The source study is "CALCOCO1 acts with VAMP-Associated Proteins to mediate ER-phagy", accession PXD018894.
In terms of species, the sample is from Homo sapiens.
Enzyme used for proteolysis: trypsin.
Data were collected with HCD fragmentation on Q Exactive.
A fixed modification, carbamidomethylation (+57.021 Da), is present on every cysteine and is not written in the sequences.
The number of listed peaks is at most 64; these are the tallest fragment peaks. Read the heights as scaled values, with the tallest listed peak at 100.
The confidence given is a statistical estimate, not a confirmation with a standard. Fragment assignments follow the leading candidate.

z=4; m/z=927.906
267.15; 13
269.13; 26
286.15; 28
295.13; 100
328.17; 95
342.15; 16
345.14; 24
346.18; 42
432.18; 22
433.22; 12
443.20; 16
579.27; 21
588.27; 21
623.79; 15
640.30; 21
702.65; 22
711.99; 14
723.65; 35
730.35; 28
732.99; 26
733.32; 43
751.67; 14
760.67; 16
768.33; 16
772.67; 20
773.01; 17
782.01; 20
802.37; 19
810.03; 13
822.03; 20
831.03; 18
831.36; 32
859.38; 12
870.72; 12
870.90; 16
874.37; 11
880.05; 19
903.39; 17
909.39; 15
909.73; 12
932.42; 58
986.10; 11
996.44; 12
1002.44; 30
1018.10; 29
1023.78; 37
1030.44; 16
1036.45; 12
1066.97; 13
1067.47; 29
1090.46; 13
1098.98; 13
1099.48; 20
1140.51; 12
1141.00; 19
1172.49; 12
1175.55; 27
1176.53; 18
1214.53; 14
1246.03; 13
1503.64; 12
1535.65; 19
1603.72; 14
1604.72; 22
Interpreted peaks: 295.13 -> y2, 640.30 -> y5, 286.15 -> b2, 433.22 -> b3, 730.35 -> b6, 932.42 -> b8, 1175.55 -> b10, 588.27 -> b10²⁺, 623.79 -> b11²⁺, 1603.72 -> b14, 802.37 -> b14²⁺, 870.90 -> b15²⁺, 1030.44 -> b18²⁺, 1098.98 -> b19²⁺, 732.99 -> b19³⁺, 1172.49 -> b20²⁺, 782.01 -> b20³⁺, 1246.03 -> b21²⁺, 831.03 -> b21³⁺, 880.05 -> b22³⁺, 1023.78 -> b26³⁺, 269.13 -> b2-NH3, 579.27 -> b10-H2O²⁺, 1090.46 -> b19-NH3²⁺, 328.17 -> int PFT-H2O, 345.14 -> int TQD, 346.18 -> int PFT, 432.18 -> int STQD, 733.32 -> b19³⁺ iso1, 831.36 -> b21³⁺ iso1, 1099.48 -> b19²⁺ iso1, 1604.72 -> b14 iso1
Possible peptides: {"ERFPAESDKDALEDHM[Oxidation]DGHFFFSTQDPFTFE": 0.98}
Modified residues: oxidation on M16 | Elemental formula: C166H226N40O56S | Cleavages seen: 15 of 30 | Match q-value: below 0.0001 | Protein match: Calcium-binding and coiled-coil domain-containing protein 1 (CALCOCO1, Q9P1Z2) | Neutral mass: 3707.595 Da